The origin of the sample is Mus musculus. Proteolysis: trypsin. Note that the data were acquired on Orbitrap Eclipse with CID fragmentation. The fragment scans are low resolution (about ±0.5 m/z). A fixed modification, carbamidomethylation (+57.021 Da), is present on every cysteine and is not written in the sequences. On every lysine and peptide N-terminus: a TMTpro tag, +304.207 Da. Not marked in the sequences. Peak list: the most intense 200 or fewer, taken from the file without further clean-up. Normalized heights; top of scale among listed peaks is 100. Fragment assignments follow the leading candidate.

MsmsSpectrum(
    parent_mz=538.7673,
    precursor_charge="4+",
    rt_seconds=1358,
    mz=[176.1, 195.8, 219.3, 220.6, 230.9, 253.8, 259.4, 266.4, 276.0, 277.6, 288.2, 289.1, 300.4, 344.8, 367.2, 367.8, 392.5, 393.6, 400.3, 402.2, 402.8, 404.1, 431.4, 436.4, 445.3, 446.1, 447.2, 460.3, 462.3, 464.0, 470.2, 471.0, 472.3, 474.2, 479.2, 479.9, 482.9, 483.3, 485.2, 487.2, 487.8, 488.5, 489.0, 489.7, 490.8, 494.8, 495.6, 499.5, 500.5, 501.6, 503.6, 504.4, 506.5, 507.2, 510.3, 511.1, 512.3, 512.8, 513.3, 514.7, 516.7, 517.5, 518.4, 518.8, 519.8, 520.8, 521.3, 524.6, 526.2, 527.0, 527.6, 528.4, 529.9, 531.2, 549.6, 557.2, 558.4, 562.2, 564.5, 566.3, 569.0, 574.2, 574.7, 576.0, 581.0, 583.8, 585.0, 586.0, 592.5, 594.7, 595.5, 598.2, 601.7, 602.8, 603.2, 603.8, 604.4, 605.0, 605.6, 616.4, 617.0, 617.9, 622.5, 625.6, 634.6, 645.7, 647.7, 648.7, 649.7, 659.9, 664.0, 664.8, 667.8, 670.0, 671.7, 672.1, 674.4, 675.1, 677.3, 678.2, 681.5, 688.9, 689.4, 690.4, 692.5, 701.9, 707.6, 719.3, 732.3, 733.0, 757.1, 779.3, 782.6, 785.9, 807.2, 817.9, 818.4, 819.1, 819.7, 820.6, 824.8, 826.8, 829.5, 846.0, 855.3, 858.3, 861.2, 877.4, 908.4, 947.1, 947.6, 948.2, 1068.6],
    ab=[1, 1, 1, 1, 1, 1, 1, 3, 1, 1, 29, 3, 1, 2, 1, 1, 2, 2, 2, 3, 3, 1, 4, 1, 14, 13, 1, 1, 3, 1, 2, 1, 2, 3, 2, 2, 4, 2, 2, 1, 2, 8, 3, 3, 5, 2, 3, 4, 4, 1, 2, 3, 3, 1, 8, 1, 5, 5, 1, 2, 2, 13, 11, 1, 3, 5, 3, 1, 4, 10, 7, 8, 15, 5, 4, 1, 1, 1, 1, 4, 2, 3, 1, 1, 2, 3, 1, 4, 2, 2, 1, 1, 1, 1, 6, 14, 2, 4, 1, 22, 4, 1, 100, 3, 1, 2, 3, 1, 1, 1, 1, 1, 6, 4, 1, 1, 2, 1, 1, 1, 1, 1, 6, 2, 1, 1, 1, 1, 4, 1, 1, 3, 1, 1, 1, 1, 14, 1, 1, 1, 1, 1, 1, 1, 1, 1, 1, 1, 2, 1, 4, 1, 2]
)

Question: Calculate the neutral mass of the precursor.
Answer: It comes to 2151.040 Da, via (m/z − 1.00728) × 4.

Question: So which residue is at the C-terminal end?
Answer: Arginine (R).

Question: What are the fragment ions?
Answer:
ion	m/z
y2	288.2
b8³⁺	446.1
y4	517.5
b10³⁺	527.0
b7²⁺	603.8
b13³⁺	622.5
y6	689.4
y6 M+1	690.4
y7 or b11²⁺	818.4
y8	947.6
b6	1068.6

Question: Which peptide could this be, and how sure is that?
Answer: RHEVNQHEEDGNDLR (0.95)

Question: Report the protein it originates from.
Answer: Protein CUSTOS (Custos, Q3UY34), residues 64 to 78; the same sequence is also encoded elsewhere (other genes: 1).

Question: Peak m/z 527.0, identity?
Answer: m/z 527.0 is due to b10³⁺, that is, the first 10 residues (RHEVNQHEED), charge 3+.

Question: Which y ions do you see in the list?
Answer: y2, y4, y6 and y8.

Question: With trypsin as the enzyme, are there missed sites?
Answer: 1 missed: after R1.